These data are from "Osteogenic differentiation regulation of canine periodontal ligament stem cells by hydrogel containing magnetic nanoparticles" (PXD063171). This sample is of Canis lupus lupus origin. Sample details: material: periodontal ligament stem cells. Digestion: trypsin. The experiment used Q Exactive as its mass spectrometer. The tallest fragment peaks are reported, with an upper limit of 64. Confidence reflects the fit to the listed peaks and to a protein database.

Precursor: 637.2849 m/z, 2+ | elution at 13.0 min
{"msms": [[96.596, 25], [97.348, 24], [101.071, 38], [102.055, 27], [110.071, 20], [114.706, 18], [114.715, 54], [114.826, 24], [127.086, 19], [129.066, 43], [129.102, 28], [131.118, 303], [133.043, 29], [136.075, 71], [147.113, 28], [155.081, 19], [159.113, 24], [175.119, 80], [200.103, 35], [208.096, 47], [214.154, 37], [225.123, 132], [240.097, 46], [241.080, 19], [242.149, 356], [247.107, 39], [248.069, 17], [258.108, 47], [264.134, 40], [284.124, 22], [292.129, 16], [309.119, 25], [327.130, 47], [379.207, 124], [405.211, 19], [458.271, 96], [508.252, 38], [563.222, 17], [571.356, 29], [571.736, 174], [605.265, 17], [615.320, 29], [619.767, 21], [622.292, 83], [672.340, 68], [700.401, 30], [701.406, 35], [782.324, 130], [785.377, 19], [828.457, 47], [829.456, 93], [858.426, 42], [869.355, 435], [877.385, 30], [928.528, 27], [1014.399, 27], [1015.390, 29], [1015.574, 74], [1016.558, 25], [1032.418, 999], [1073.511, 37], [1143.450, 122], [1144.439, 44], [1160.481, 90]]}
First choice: IQYSC(cam)NEGFR (very strong, 99%)
PTMs: carbamidomethylation on C5; Monoisotopic mass: 1272.5557 Da; Error: -0.4 ppm; Matched intensity: 65%; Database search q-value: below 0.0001; Measured neutral mass: 1272.555 Da
Fragment ions: y8 at 1032.418, y7 at 869.355, b2 at 242.149, y9-18^2 at 571.736, b2-17 at 225.123, y6 at 782.324, y3 at 379.207, y9-17 at 1143.450, y9 at 1160.481, y5 at 622.292, y1 at 175.119, immonium Y at 136.075, QY-28 internal at 264.134, immonium Q at 101.071, y4 at 508.252, a2 at 214.154, y8-17 at 1015.390, immonium C(cam) at 133.043, y8-18 at 1014.399, immonium E at 102.055, b3 at 405.211, y5-17 at 605.265, SC(cam) internal at 248.069, QY internal at 292.129